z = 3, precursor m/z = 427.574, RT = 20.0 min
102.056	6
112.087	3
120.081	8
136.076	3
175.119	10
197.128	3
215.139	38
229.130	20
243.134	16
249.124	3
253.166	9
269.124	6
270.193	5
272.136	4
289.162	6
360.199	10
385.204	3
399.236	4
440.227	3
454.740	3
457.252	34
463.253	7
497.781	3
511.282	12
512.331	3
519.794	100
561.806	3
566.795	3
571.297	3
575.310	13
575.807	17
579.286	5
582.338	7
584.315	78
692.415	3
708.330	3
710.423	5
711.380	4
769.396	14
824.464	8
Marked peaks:
102.056 imm E
112.087 imm R-NH3
175.119 y1
215.139 a2
229.130 y4²⁺
243.134 b2
270.193 internal-LR
272.136 y2-NH3
289.162 y2
360.199 y3
385.204 y7²⁺
399.236 internal-ELR
440.227 y4-NH3
454.740 y8-NH3²⁺
457.252 y4
463.253 y8²⁺
511.282 y9-NH3²⁺
519.794 y9²⁺
571.297 y5
575.310 y10-H2O²⁺
575.807 y10-NH3²⁺
584.315 y10²⁺
692.415 b6-H2O
710.423 b6
769.396 y7
824.464 b7
Ranked matches:
1) LELRPTNPANR	99%
Modified residues: none; Molecular formula: C54H93N19O17; Monoisotopic mass: 1279.6997 Da; Intensity explained: 87%; Backbone bonds with an ion: 9 of 10; Protein match: Transporter substrate-binding domain-containing protein (GPY51_18500, A0A6L9JT05); Protein positions: 75-85; Order not fixed by the main ion series: P5-T6

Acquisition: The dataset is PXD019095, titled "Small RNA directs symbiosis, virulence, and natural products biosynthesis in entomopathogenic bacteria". Taxonomy: Photorhabdus laumondii. The enzyme used for digestion was trypsin. What were the spectra measured on? Q Exactive.